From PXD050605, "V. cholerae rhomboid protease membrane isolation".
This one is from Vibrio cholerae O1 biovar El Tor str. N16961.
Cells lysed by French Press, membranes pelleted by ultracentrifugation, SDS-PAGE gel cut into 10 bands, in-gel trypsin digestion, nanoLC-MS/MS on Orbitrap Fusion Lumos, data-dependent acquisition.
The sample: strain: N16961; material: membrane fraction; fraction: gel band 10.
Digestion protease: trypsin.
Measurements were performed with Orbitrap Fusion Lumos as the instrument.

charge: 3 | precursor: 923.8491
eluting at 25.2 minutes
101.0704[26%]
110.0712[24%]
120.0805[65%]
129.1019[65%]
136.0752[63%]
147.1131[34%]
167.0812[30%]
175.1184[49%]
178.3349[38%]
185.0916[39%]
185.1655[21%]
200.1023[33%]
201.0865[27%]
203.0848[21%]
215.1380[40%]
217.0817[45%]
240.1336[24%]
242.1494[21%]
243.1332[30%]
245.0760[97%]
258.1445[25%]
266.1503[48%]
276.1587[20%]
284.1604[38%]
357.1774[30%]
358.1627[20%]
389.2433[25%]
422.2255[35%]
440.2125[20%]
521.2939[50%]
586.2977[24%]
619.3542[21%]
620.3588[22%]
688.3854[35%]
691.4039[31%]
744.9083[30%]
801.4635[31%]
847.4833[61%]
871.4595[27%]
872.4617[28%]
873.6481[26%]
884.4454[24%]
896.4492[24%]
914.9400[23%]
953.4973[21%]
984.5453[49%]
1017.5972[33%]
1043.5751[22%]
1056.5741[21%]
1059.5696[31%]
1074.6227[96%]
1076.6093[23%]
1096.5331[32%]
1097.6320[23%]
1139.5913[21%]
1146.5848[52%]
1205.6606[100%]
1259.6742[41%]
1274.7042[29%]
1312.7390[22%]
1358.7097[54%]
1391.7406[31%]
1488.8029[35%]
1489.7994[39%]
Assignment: KAMLQDIAILTGGVVISEEIGLELEK
Posterior probability: 90%
Other contenders: none found
Mods: none | Theoretical neutral mass: 2768.5245 Da | Mass error: +0.3 ppm | Intensity explained: 28% | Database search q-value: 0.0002 | From protein: Chaperonin GroEL 1 (groEL1, Q9KNR7) | Position in protein: 286-311 | Organism: Vibrio cholerae | Measured neutral mass: 2768.525 Da | Order taken from the database: K1-A8, T11-G13, G21-E23
Ions assigned:
147.1131	y1 +K
276.1587	y2 +E
389.2433	y3 +L
688.3854	y6 +GLE
801.4635	y7 +I
1059.5696	y9 +EE
1146.5848	y10 +S
1259.6742	y11 +I
871.4595	b8
984.5453	b9 +I
1097.6320	b10 +L
1312.7390	b13 +TGG
129.1019	y1-H2O
258.1445	y2-H2O
619.3542	b12-H2O^2
847.4833	b17-NH3^2
357.1774	int LQD
101.0704	imm(Q)
872.4617	b8+i
Probable co-eluting peptide: DELPSVMGGLGVAVVSTSK (2+), giving b2 245.0760, b3 358.1627, y4 422.2255, y5 521.2939, y6 620.3588, y11 1017.5972, y13 1205.6606, y16 1488.8029